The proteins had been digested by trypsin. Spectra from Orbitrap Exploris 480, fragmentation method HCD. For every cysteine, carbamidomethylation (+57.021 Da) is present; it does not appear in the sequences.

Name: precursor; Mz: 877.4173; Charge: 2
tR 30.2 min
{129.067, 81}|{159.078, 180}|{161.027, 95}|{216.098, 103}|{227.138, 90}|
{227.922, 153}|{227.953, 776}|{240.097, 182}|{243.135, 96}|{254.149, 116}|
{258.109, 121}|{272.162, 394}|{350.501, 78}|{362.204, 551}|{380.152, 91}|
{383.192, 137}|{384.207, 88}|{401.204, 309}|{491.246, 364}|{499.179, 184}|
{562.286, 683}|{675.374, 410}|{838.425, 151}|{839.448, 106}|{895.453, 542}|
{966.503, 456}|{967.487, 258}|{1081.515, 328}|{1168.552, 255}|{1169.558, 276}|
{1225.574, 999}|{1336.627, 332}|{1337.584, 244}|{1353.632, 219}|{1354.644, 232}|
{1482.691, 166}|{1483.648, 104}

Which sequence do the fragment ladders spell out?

For the precursor at m/z 877.4173 in charge state 2+, the neutral mass is 1752.820 Da.

Reading from the C-terminal end, the y series starts at water plus a proton (19.018):
y? 362.204: +343.186 = a gap of unknown composition
y? 491.246: +129.042 = E
y? 562.286: +71.040 = A
y? 675.374: +113.088 = L/I
y? 838.425: +163.051 = Y
y? 895.453: +57.028 = G
y? 966.503: +71.050 = A
y? 1081.515: +115.012 = D
y? 1168.552: +87.037 = S
y? 1225.574: +57.022 = G
y? 1353.632: +128.058 = Q
y? 1482.691: +129.059 = E
MH+ exceeds the last y ion by 271.14, corresponding to a gap (could be D + R, in either order)

b series | from N-terminus | start H+ (1.007):
b2 159.078: +158.071 = a gap (could be A + S, or G + T, in either order)
b3 272.162: +113.084 = L/I
b4 401.204: +129.042 = E

Reading, N- to C-terminus: [158.071]LEQGSDAGYLAE[343.186] (unresolved stretches are given as masses). Any L could be I.

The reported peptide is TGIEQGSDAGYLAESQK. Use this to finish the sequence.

TG weighs 158.069, for the gap of 158.071.
SQK weighs 343.186, for the gap of 343.186.
The whole peptide comes to 1752.817 Da, against 1752.820 measured.

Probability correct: 0.99
Assignments: 362.20: y3; 491.25: y4; 562.29: y5; 675.37: y6; 838.43: y7; 895.45: y8; 966.50: y9; 1081.52: y10; 1168.55: y11; 1225.57: y12; 1353.63: y13; 1482.69: y14; 159.08: b2; 272.16: b3; 401.20: b4; 254.15: b3-H2O; 383.19: b4-H2O; 129.07: int AG; 216.10: int SQ; 240.10: int EQ-H2O; 243.14: int IE; 258.11: int EQ; 1169.56: y11 iso1; 1354.64: y13 iso1